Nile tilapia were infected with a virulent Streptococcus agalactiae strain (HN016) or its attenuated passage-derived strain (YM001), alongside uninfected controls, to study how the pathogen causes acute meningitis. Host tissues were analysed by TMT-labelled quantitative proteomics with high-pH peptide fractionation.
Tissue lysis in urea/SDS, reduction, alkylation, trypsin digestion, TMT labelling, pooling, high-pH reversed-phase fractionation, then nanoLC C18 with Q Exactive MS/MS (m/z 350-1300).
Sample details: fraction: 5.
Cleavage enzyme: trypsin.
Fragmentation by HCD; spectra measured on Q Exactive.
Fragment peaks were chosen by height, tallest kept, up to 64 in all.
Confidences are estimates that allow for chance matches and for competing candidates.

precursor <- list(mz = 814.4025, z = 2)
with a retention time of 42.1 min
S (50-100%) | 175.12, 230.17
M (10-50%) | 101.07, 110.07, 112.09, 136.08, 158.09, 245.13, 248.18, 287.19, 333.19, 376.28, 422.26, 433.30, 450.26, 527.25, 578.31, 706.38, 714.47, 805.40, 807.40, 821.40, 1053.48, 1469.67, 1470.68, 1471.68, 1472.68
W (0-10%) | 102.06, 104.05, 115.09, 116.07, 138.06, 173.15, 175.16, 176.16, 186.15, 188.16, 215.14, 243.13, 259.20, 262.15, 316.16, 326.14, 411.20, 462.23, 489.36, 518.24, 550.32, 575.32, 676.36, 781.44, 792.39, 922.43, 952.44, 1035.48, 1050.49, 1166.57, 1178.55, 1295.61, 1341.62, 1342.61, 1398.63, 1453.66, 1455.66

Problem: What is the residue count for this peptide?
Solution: It has 12 residues.

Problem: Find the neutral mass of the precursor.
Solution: Multiplying (m/z − 1.00728) by 2 gives a neutral mass of 1626.790 Da.

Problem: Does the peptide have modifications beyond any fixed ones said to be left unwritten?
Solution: Yes, the peptide bears a TMT 6/10/11-plex tag on the N-terminus.

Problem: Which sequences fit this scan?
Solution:
- (tmt)-GYQQDMTLEASR (near certain)

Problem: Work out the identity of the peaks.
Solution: 175.12 (y(1)); 262.15 (y(2)); 333.19 (y(3)); 462.23 (y(4)); 575.32 (y(5)); 676.36 (y(6)); 807.40 (y(7)); 922.43 (y(8)); 1050.49 (y(9)); 1178.55 (y(10)); 1341.62 (y(11)); 287.19 (b(1)); 450.26 (b(2)); 578.31 (b(3)); 706.38 (b(4)); 821.40 (b(5)); 952.44 (b(6)); 1053.48 (b(7)); 1166.57 (b(8)); 1295.61 (b(9)); 158.09 (y(1)-NH3); 245.13 (y(2)-NH3); 316.16 (y(3)-NH3); 1035.48 (b(7)-H2O); 259.20 (a(1)); 422.26 (a(2)); 550.32 (a(3)); 805.40 (p-H2O(2+)); 215.14 (int(TL)); 243.13 (int(LE)); 101.07 (Imm-Q); 102.06 (Imm-E); 104.05 (Imm-M); 112.09 (Imm-R-NH3); 136.08 (Imm-Y); 230.17 (intact tag)